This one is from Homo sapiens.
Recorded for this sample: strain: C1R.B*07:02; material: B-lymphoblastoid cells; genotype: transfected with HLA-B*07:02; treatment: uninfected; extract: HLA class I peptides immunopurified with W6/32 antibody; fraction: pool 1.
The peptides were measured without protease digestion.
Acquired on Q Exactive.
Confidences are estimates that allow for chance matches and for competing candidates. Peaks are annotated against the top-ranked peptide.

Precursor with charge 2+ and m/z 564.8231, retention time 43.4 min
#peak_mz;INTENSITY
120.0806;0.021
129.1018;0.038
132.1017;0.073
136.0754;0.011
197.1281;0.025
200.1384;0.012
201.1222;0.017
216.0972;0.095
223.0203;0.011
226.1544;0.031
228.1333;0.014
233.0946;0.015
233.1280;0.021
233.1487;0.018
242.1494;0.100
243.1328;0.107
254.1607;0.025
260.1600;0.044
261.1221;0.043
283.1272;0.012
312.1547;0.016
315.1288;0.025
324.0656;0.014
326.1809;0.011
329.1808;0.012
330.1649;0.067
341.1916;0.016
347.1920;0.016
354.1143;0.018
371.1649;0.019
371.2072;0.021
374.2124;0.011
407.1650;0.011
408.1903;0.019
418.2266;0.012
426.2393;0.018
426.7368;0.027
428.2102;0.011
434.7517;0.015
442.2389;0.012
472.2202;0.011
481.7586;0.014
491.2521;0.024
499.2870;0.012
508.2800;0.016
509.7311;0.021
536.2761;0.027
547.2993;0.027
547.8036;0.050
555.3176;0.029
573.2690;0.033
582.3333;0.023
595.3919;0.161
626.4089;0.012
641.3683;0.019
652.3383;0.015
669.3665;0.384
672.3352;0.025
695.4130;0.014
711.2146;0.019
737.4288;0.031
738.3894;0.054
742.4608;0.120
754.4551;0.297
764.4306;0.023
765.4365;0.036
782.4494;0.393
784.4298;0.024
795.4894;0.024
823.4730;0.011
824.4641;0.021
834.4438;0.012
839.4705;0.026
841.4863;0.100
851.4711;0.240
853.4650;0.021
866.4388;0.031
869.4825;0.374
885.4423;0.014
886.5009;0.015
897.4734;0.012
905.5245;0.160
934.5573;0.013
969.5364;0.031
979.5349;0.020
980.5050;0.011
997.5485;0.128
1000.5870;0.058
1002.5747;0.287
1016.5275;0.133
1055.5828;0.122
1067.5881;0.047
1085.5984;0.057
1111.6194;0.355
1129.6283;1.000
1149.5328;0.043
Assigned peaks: 132.1017 = y(1), 260.1600 = y(2), 347.1920 = y(3), 341.1916 = b(3), 442.2389 = b(4), 669.3665 = b(6), 782.4494 = b(7), 869.4825 = b(8), 997.5485 = b(9), 242.1494 = y(2)-H2O, 243.1328 = y(2)-NH3, 329.1808 = y(3)-H2O, 330.1649 = y(3)-NH3, 652.3383 = b(6)-NH3, 326.1809 = b(6)-H2O 2+, 851.4711 = b(8)-H2O, 426.2393 = b(8)-H2O 2+, 979.5349 = b(9)-H2O, 980.5050 = b(9)-NH3, 641.3683 = a(6), 754.4551 = a(7), 841.4863 = a(8), 582.3333 = internal-PRTLN
Candidate sequences:
1) SPRTLNLSQL	confident, 99%
Mods: none
Formula: C48H85N15O16
Calculated mass: 1127.6299 Da
Precursor error: +1.6 ppm
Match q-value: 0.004
Stretches of unproven order: S1-R3, L5-N6